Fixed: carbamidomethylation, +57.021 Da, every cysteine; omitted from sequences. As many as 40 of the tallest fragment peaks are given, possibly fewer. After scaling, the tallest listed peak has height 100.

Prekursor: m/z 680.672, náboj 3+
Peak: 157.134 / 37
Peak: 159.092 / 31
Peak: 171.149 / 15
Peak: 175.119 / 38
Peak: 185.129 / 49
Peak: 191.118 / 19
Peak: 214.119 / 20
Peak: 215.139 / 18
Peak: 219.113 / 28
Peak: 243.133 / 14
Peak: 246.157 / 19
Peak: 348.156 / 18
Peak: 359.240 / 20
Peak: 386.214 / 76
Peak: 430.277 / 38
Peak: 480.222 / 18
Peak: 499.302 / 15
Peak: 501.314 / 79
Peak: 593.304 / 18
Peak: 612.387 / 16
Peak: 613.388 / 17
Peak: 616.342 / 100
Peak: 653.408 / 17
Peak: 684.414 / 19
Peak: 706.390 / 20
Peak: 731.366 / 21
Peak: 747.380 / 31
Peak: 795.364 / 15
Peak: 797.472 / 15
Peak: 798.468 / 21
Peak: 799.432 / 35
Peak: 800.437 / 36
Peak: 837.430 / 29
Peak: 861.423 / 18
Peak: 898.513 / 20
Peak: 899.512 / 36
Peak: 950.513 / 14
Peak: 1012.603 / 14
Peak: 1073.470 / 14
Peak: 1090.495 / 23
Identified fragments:
- 175.119: y1 +R
- 246.157: y2 +A
- 359.240: y3 +L
- 430.277: y4 +A
- 501.314: y5 +A
- 616.342: y6 +D
- 747.380: y7 +M
- 861.423: y8 +N
- 1090.495: y11 +GGD
- 185.129: b2 +LA
- 593.304: b6
- 706.390: b7 +L
- 837.430: b8 +M
- 950.513: b9 +L
- 1073.470: y11-NH3
- 157.134: a2
Sequence: LAVGDHLMLGGDNMDAALAR [99%]
Mods: none
Theoretical neutral mass: 2038.9928 Da
Backbone bonds with an ion: 13 of 19
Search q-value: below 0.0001
Further peaks fit a co-eluting peptide: FAELTNALIPGGR/2 at m/z 679.88, with b2 219.113, b3 348.156, y4 386.214, y5 499.302, y6 612.387, y9 898.513

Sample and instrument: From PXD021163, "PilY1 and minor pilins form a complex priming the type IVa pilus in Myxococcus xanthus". Origin (species): Myxococcus xanthus DK 1622. Experimental condition: strain: DK1622 derivative. The digestion used trypsin. Instrument used: Q Exactive.